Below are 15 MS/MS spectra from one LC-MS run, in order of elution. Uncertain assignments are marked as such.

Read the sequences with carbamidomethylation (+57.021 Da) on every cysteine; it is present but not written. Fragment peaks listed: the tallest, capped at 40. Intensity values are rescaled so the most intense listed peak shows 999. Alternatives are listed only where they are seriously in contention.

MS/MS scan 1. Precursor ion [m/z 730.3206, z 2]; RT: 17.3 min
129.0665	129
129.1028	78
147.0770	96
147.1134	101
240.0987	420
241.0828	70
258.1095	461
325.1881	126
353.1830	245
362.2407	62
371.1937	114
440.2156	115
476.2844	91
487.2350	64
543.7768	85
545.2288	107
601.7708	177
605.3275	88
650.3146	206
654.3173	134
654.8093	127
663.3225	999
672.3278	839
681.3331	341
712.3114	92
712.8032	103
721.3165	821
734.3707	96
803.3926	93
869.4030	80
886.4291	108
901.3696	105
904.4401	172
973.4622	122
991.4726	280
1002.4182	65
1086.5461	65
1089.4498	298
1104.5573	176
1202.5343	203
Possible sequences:
1. EQLSTS[Phospho]EENSKK	98%
Modified residues: phosphorylation on S6 | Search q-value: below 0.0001 | Species: Bos taurus
What each peak is: y1-18 129.1028, y1 147.1134, b2-18 240.0987, b2-17 241.0828, b2 258.1095, b3-18 353.1830, y3 362.2407, b3 371.1937, b4-18 440.2156, y4 476.2844, y9^2 545.2288, y10^2 601.7708, y5 605.3275, precursor-98^2 681.3331, precursor-18^2 721.3165, y6 734.3707, y7-98 803.3926, y7 901.3696, y8-98 904.4401, y9-98 991.4726, y8 1002.4182, y9 1089.4498, y10-98 1104.5573, y10 1202.5343

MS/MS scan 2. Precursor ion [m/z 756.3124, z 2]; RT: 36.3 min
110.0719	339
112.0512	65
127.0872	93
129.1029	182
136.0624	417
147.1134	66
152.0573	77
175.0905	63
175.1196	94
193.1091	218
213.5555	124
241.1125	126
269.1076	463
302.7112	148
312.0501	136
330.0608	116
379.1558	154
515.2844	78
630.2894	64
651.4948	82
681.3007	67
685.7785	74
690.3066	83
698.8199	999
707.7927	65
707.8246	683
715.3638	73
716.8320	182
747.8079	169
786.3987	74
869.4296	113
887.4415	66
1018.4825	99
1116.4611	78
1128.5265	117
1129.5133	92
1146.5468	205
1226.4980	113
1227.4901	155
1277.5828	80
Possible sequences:
1. HMQMS[Phospho]SQEALNR	40%
2. HMQMSS[Phospho]QEALNR	20%
Localization is not certain.
What each peak is under the best match: H immonium 110.0719, y1 175.1196, a2 241.1125, b2 269.1076, b3-18 379.1558, precursor-17^2 747.8079, y10-17 1226.4980

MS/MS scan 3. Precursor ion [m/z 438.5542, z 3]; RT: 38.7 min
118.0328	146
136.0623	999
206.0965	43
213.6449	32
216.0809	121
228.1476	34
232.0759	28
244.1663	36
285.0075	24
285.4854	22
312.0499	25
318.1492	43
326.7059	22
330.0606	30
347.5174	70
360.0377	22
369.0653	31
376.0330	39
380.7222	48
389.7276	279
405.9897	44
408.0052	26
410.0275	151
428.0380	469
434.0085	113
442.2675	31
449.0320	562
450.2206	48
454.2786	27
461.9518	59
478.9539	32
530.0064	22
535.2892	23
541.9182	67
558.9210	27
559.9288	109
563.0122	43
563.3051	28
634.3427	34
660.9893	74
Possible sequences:
1. T[Phospho]RTLQALSSEK	60%
2. TRT[Phospho]LQALSSEK	30%
Localization is not certain.
Species: Homo sapiens
What each peak is under the best match: y4 450.2206, b4-98 454.2786, b10-98^2 535.2892, y5 563.3051, y6 634.3427

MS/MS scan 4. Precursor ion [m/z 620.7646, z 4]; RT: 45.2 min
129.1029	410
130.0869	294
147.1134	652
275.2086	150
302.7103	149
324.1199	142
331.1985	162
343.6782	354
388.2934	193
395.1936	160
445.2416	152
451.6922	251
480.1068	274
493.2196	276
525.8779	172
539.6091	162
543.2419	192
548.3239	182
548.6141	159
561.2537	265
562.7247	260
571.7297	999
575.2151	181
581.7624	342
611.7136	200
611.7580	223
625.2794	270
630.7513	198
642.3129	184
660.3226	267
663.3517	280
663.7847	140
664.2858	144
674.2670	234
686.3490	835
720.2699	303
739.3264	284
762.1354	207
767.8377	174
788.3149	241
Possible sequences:
1. DKTESVTSGPMSPEGS[Phospho]PSKS[Phospho]PSK	65%
2. DKTESVTSGPMSPEGS[Phospho]PS[Phospho]KSPSK	10%
3. DKTESVTSGPMSPEGSPS[Phospho]KS[Phospho]PSK	10%
Localization is not certain.
Species: Homo sapiens
What each peak is under the best match: y1-18 129.1029, y1-17 130.0869, y1 147.1134, y3 331.1985, y14^3 525.8779, b5-18 543.2419, b5 561.2537, y11-98^2 581.7624, y12-98^2 625.2794, y11^2 630.7513, b6-18 642.3129, b6 660.3226, y12^2 674.2670, y14-98^2 739.3264, y15-98^2 767.8377, y14^2 788.3149

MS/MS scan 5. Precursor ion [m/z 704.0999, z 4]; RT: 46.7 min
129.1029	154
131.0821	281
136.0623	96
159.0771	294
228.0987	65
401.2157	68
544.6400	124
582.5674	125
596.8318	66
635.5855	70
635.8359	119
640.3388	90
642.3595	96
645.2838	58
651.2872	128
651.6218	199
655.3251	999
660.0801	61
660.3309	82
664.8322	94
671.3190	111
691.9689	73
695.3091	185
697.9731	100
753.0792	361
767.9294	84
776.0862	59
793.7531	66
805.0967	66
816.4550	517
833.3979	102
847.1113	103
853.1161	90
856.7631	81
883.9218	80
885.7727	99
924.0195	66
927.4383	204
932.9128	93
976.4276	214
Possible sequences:
1. ASSGSS[Phospho]PNQASKPGATLASQPRPPVQGR	60%
2. ASS[Phospho]GSSPNQASKPGATLASQPRPPVQGR	15%
3. ASSGS[Phospho]SPNQASKPGATLASQPRPPVQGR	10%
Localization is not certain.
Species: Homo sapiens
What each peak is under the best match: a2 131.0821, b2 159.0771, b3-18 228.0987, y16^3 544.6400, y11^2 596.8318, y22^3 753.0792, y15^2 767.9294, y16^2 816.4550, y25^3 856.7631, y26^3 885.7727, y18^2 924.0195

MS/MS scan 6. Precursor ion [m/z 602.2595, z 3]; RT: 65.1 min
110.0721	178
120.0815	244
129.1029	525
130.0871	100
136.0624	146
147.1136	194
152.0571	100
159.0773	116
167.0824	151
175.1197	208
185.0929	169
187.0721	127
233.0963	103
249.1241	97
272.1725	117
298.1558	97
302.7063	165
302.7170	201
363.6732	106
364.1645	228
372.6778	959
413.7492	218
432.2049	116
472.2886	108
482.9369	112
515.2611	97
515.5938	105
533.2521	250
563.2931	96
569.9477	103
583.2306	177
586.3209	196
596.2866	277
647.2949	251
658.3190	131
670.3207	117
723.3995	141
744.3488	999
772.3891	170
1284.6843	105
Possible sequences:
1. ASSVTTFT[Phospho]GEPNTCPR	25%
2. ASS[Phospho]VTTFTGEPNTCPR	25%
3. ASSVT[Phospho]TFTGEPNTCPR	20%
4. ASSVTT[Phospho]FTGEPNTCPR	15%
Localization is not certain.
Species: Homo sapiens
What each peak is under the best match: F immonium 120.0815, b2 159.0773, y1 175.1197, internal GE 187.0721, internal TF 249.1241, y2 272.1725, y6-18^2 363.6732, y6-17^2 364.1645, y6^2 372.6778, y3 432.2049, y4 533.2521, y5 647.2949, y6 744.3488

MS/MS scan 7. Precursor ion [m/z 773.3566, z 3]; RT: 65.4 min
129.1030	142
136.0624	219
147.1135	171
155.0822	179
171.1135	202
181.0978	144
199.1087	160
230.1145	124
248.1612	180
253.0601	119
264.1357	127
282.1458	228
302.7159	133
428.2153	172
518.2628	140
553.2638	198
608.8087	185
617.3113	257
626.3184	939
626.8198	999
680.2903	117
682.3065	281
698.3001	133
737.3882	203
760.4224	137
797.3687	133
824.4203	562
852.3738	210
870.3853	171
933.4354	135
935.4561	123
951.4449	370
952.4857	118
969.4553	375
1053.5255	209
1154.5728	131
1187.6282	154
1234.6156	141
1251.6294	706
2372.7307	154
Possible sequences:
1. AT[Phospho]PATEESTVPTTQSSAM[Oxidation]LATK	95%
Modified residues: phosphorylation on T2 and oxidation on M18 | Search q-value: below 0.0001 | Species: Homo sapiens
What each peak is: y1-18 129.1030, y1 147.1135, b2-98 155.0822, internal PT-28 171.1135, internal PT-18 181.0978, internal PT 199.1087, internal TQ 230.1145, y2 248.1612, b2 253.0601, internal PTTQ 428.2153, y10-18^2 518.2628, b6-98 553.2638, y12-18^2 617.3113, y12^2 626.3184, y12^2 isotope 626.8198, b7-98 682.3065, y7 737.3882, y8-64 760.4224, y8 824.4203, b9-98 870.3853, y9-17 935.4561, y9 952.4857, b10-98 969.4553, y10 1053.5255, y11 1154.5728, y12-64 1187.6282, y12 1251.6294

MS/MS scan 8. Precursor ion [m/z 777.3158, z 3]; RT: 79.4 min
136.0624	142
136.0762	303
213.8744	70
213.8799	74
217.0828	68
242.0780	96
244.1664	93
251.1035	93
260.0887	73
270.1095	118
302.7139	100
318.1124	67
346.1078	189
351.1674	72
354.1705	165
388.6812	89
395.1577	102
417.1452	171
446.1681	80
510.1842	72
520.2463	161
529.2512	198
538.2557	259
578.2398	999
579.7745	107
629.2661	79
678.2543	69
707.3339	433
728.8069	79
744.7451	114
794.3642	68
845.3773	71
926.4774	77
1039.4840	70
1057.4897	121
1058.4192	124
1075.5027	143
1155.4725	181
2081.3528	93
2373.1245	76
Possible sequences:
1. GSDYSWSYQTPPSS[Phospho]PSSSSSR	65%
2. GSDYSWSYQTPPS[Phospho]SPSSSSSR	25%
Localization is not certain.
Species: Homo sapiens
What each peak is under the best match: Y immonium 136.0762, b3-18 242.0780, internal YS 251.1035, b3 260.0887, y7^2 354.1705, y8-98^2 388.6812, b5 510.1842, y11-98^2 529.2512, y11^2 578.2398, y12-98^2 579.7745, b6-18 678.2543, y7 707.3339, y11-98 1057.4897, y10 1058.4192, y11 1155.4725

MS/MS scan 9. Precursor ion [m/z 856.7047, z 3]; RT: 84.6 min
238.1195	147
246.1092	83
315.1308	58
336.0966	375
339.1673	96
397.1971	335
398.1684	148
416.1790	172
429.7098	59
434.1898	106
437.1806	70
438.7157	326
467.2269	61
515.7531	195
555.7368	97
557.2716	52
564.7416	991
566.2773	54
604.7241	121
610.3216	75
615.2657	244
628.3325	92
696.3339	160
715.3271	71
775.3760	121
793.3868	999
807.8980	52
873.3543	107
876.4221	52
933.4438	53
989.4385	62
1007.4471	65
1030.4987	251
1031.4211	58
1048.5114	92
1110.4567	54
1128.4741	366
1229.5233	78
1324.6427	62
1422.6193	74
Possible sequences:
1. SGTSTPTT[Phospho]PGSTAITPGT[Phospho]PPSYSSR	45%
2. SGTSTPTTPGS[Phospho]TAITPGT[Phospho]PPSYSSR	15%
3. SGTSTPTTPGST[Phospho]AITPGT[Phospho]PPSYSSR	10%
4. SGTSTPT[Phospho]TPGSTAITPGT[Phospho]PPSYSSR	10%
Localization is not certain.
Species: Homo sapiens
What each peak is under the best match: b3 246.1092, b4-18 315.1308, internal T[Phospho]PG 336.0966, y7^2 397.1971, b5-18 416.1790, b5 434.1898, y8-98^2 438.7157, y9-98^2 467.2269, y10-98^2 515.7531, y10-18^2 555.7368, y10^2 564.7416, y11-98^2 566.2773, y11^2 615.2657, y6 696.3339, b8-98 715.3271, y7-18 775.3760, y7 793.3868, y8-98 876.4221, y9-98 933.4438, y10-98 1030.4987, y9 1031.4211, y10-18 1110.4567, y10 1128.4741, y11 1229.5233, b15-18 1422.6193

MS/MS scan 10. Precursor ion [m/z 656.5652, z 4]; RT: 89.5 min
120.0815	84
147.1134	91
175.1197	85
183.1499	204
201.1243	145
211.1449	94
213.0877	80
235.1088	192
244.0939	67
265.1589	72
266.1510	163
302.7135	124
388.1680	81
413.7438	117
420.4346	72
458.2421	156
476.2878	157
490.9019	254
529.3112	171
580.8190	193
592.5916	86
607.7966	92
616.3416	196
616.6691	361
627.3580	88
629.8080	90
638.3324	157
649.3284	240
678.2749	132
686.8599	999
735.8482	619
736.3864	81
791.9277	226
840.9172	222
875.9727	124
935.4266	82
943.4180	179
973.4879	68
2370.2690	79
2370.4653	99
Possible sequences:
1. DFTNEAPPAPLPDASAS[Phospho]PLSPHRR	40%
2. DFTNEAPPAPLPDASASPLS[Phospho]PHRR	30%
3. DFTNEAPPAPLPDAS[Phospho]ASPLSPHRR	15%
Localization is not certain.
Species: Homo sapiens
What each peak is under the best match: F immonium 120.0815, y1 175.1197, internal PL-28 183.1499, internal LS 201.1243, internal PL 211.1449, internal PD 213.0877, a2 235.1088, internal NE 244.0939, internal APP 266.1510, internal PPAPL 476.2878, y13^3 490.9019, y11-98^2 580.8190, y11^2 629.8080, y12-98^2 638.3324, y18^3 649.3284, b6 678.2749, y13-98^2 686.8599, y13^2 735.8482, y15-98^2 791.9277, y15^2 840.9172, y17-98^2 875.9727, b9 943.4180, y18^2 973.4879

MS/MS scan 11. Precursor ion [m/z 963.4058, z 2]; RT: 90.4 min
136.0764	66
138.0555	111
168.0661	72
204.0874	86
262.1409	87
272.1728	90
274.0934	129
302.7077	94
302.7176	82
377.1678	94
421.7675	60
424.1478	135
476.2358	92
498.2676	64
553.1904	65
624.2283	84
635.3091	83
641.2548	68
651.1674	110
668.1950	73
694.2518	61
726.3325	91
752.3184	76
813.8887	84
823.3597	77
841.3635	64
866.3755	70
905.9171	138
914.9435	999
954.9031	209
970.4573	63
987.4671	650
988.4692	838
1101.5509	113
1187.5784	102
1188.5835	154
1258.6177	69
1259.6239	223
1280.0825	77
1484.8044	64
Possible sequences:
1. QNS[Phospho]EEASLPGEDIVDDK	90%
Modified residues: phosphorylation on S3 | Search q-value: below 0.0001 | Species: Homo sapiens
What each peak is: y2 262.1409, y3 377.1678, y4 476.2358, b6-98 641.2548, b5-17 651.1674, b5 668.1950, b8-98 841.3635, y9 987.4671, y11 1187.5784, y12 1258.6177

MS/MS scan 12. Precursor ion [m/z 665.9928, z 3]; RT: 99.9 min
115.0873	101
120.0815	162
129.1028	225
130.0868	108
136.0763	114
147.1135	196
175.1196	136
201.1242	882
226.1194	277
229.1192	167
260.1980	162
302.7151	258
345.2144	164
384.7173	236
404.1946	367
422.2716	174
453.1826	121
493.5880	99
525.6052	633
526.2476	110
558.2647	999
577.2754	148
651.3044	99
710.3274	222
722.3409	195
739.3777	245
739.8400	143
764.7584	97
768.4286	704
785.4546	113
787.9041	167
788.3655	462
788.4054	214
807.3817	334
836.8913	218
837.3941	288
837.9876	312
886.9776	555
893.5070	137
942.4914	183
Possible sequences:
1. [Gln->pyro-Glu]-QVLPPGTSHFT[Phospho]PPQTPTK	55%
2. [Gln->pyro-Glu]-QVLPPGTS[Phospho]HFTPPQTPTK	25%
3. [Gln->pyro-Glu]-QVLPPGT[Phospho]SHFTPPQTPTK	10%
Localization is not certain.
Species: Homo sapiens
What each peak is under the best match: F immonium 120.0815, y1-18 129.1028, y1-17 130.0868, y1 147.1135, y3 345.2144, y7^2 384.7173, y15^3 558.2647, internal PPGTSH 577.2754, y14-98^2 739.3777, y13^2 739.8400, y7 768.4286, y15-98^2 787.9041, y14^2 788.3655, y15-98^2 isotope 788.4054, y15^2 836.8913, y15^2 isotope 837.3941

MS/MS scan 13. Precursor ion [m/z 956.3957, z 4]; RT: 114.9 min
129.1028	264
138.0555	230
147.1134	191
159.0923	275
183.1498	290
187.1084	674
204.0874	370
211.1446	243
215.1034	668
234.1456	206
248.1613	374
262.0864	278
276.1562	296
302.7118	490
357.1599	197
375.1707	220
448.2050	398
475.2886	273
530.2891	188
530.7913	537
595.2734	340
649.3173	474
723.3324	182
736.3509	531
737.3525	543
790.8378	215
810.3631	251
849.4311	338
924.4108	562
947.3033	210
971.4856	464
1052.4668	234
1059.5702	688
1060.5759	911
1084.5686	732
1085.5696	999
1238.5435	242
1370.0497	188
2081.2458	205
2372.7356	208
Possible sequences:
1. CTIAGVAYGHVPEPEDYGCS[Phospho]PDEWQNSQFGDEK	55%
2. CTIAGVAY[Phospho]GHVPEPEDYGCSPDEWQNSQFGDEK	20%
3. CTIAGVAYGHVPEPEDY[Phospho]GCSPDEWQNSQFGDEK	15%
Localization is not certain.
Species: Homo sapiens
What each peak is under the best match: y1-18 129.1028, y1 147.1134, W immonium 159.0923, b2 262.0864, y2 276.1562, b3-18 357.1599, b3 375.1707, y4 448.2050, y5 595.2734, y6 723.3324, y7 810.3631, y8 924.4108, y9 1052.4668, y10 1238.5435

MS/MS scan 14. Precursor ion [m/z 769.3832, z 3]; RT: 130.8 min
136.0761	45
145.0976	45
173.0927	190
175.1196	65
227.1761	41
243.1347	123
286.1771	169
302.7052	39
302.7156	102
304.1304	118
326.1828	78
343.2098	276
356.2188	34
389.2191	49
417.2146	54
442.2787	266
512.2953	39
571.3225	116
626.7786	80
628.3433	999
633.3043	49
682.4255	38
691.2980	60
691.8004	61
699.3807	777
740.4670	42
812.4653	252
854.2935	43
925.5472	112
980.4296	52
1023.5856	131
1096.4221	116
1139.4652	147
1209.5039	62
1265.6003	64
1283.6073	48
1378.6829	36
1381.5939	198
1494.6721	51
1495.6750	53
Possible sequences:
1. TALPTSGSS[Phospho]AGELELLAGEVPAR	35%
2. TALPTSGS[Phospho]SAGELELLAGEVPAR	30%
3. TALPTS[Phospho]GSSAGELELLAGEVPAR	25%
4. TALPT[Phospho]SGSSAGELELLAGEVPAR	10%
Localization is not certain.
Species: Homo sapiens
What each peak is under the best match: a2 145.0976, b2 173.0927, y1 175.1196, internal LL 227.1761, internal EL 243.1347, b3 286.1771, y3-17 326.1828, y3 343.2098, internal LEL 356.2188, y4 442.2787, y5 571.3225, y6 628.3433, y7 699.3807, y8 812.4653, y9 925.5472, b12 1139.4652, b14-98 1283.6073, b14 1381.5939, b15 1494.6721, b15 isotope 1495.6750

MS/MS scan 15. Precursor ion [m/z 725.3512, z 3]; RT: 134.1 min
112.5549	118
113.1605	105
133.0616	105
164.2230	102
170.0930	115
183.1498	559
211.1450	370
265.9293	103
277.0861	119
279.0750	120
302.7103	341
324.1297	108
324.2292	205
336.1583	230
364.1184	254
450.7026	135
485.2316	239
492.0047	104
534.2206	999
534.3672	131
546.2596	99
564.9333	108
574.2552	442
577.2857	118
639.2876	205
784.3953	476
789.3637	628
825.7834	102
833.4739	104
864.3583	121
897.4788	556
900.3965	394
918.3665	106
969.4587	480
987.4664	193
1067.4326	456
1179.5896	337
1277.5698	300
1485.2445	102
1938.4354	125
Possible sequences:
1. M[Oxidation]ESPIPILPLPT[Phospho]PDAETEK	90%
Modified residues: oxidation on M1 and phosphorylation on T12 | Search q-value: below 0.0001 | Species: Homo sapiens
What each peak is: internal PI-28 183.1498, internal PI 211.1450, b2 277.0861, internal PT[Phospho] 279.0750, internal IPI 324.2292, b3 364.1184, y9-98^2 485.2316, y9^2 534.2206, internal PIPIL 534.3672, a5 546.2596, b5 574.2552, y5 577.2857, y11^2 639.2876, b7 784.3953, y7 789.3637, b8-64 833.4739, b8 897.4788, y9-98 969.4587, y9 1067.4326, y11-98 1179.5896, y11 1277.5698

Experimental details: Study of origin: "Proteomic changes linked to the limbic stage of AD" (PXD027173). Species: Homo sapiens. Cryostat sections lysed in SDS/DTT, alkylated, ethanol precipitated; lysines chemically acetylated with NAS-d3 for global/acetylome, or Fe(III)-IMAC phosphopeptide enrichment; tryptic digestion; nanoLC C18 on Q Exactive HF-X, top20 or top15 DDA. Enzyme used for proteolysis: trypsin. Dissociation method: HCD.